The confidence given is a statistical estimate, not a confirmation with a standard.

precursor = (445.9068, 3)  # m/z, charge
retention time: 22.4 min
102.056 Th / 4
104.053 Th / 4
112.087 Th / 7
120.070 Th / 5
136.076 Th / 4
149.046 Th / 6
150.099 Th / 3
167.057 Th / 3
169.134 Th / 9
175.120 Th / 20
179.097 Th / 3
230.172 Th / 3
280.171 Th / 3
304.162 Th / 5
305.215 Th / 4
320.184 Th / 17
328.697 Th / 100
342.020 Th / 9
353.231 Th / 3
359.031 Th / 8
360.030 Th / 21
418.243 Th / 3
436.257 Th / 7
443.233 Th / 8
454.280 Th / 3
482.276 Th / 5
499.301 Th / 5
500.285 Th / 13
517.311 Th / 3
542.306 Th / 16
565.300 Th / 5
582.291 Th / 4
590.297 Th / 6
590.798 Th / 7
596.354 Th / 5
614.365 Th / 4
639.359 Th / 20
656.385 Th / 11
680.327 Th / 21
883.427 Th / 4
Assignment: [+304.2071]-MEDPVRER
Certainty: 0.99
Next best: none close
Mods: a TMTpro tag on the N-terminus
Chemical formula: C49[13C]7H95N15[15N]2O18S
Theoretical neutral mass: 1334.6937 Da
Precursor error: +3.6 ppm
Explained intensity: 68%
Bonds covered: 6 of 7
Species: Mus musculus
Residues the ladder does not order: V5-R6
Interpreted peaks: y5^2 = 328.697 | b3 = 680.327 | y5-NH3 = 639.359 | y1 = 175.120 | y5-NH3^2 = 320.184 | y4-NH3 = 542.306 | y5 = 656.385 | y3-NH3 = 443.233 | Imm-R-NH3 = 112.087 | b1 = 436.257 | b2 = 565.300 | y2 = 304.162 | internal PVRE = 482.276 | y7-NH3 = 883.427 | intact tag = 305.215 | Imm-M = 104.053 | Imm-E = 102.056 | internal PVR = 353.231 | y4^2 = 280.171

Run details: Material from Mus musculus was analysed. The sample: material: medial prefrontal cortex. The protease used was trypsin. MS/MS acquired on Orbitrap Fusion Lumos.